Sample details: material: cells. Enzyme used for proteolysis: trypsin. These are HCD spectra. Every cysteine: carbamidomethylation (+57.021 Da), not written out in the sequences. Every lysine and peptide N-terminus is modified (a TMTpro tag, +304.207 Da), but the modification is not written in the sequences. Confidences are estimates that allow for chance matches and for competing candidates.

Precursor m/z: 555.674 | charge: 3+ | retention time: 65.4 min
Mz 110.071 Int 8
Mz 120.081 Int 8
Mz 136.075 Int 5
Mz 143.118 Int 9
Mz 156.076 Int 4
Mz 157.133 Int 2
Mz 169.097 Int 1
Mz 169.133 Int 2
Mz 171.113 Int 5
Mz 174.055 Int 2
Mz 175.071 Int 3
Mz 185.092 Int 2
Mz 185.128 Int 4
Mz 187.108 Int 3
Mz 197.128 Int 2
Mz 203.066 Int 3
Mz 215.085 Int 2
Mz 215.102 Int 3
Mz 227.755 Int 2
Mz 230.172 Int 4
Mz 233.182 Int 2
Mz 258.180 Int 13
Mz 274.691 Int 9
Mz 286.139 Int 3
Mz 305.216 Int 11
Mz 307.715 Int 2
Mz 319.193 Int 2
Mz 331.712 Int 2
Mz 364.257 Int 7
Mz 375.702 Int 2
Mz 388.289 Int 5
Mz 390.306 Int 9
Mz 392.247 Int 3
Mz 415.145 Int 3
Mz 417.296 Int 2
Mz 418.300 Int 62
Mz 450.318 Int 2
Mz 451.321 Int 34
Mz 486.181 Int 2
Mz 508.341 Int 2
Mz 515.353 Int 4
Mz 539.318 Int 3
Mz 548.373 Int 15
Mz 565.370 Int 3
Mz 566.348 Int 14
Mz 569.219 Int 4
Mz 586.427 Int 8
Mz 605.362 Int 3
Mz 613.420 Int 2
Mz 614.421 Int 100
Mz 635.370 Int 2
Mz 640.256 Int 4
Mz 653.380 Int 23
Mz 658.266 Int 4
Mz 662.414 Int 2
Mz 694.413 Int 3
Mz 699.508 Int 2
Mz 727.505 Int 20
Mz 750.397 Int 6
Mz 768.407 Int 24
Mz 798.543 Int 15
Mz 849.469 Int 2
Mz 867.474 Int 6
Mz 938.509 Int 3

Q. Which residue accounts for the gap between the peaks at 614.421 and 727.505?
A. Gap: 113.084 | Match: leucine or isoleucine (L/I) | Residue mass: 113.084

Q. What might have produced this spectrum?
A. IPVIAVDSDK
Reliability: secure

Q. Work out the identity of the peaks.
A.
int AV-CO: 143.118
int IA-CO: 157.133
int PV-CO: 169.133
int AV: 171.113
int DS-CO: 175.071
int IA: 185.128
int VD-CO: 187.108
int PV: 197.128
int DS: 203.066
int VD: 215.102
int AVD: 286.139
cleaved tag: 305.216
y4-H2O^2: 375.702
a1: 390.306
b1: 418.300
y1: 451.321
b2: 515.353
y2: 566.348
a3: 586.427
b3: 614.421
y3-H2O: 635.370
y3: 653.380
a4: 699.508
b4: 727.505
y4-H2O: 750.397
y4: 768.407
b5: 798.543
y5-H2O: 849.469
y5: 867.474
y6: 938.509

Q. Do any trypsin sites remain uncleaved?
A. No missed sites.

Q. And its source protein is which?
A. Peroxisomal bifunctional enzyme (EHHADH, Q08426), residues 321 to 330.